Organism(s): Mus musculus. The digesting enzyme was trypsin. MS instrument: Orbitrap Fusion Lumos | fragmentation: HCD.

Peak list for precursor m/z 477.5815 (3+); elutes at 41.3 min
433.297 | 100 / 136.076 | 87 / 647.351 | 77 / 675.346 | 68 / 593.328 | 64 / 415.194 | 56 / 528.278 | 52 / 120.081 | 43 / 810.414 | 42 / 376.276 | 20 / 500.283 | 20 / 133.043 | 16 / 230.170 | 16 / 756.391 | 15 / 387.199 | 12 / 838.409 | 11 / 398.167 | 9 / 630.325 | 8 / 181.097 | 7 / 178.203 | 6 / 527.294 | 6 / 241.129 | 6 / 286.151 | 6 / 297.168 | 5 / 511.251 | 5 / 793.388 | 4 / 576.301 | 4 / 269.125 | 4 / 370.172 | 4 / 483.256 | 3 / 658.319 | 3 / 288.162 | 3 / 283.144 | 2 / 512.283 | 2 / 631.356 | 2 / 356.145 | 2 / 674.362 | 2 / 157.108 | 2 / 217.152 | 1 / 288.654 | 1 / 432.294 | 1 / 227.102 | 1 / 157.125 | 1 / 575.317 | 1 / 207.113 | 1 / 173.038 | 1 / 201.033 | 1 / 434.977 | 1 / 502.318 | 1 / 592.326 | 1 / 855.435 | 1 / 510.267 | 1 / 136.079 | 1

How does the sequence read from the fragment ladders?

Given a precursor m/z of 477.5815 and a charge of 3+, the neutral mass equals 1429.723 Da.

The y-ion series, read from the C-terminus, with a start of 19.018 (water plus a proton):
y1 376.276: +357.258 = K(+229.16)
y2 433.297: +57.021 = G
y3 593.328: +160.031 = C(+57.02)
y4 756.391: +163.063 = Y
Between the last y ion and the whole peptide (MH+): 674.34 = an unread stretch

From the N-terminus, the b series, with one proton (1.007) as its origin:
b2 286.151: +285.144 = possibly E + R, or V + W
b3 415.194: +129.043 = E
b4 528.278: +113.084 = L/I
b5 675.346: +147.068 = F
b6 838.409: +163.063 = Y
The whole peptide (MH+ - H2O) lies 574.31 above the last b ion, matching an unread stretch

Sequence with mass gaps: <gap 285.144>ELFYC[Carbamidomethyl]GK[TMT6plex]. Each L may be isoleucine.

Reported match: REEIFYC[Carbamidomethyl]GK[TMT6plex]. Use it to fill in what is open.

285.144 = RE (calculated 285.144)
The whole peptide comes to 1429.723 Da, against 1429.723 measured.

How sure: confident
Peak labels:
mz,ion
120.081,imm F
133.043,imm C(cam)
136.076,imm Y
217.152,y2^2+
230.170,intact tag
269.125,b2-17
286.151,b2
288.654,y3-17^2+
297.168,y3^2+
376.276,y1
387.199,a3
398.167,b3-17
415.194,b3
433.297,y2
500.283,a4
510.267,b4-18
511.251,b4-17
528.278,b4
575.317,y3-18
576.301,y3-17
593.328,y3
647.351,a5
658.319,b5-17
675.346,b5
756.391,y4
810.414,a6
838.409,b6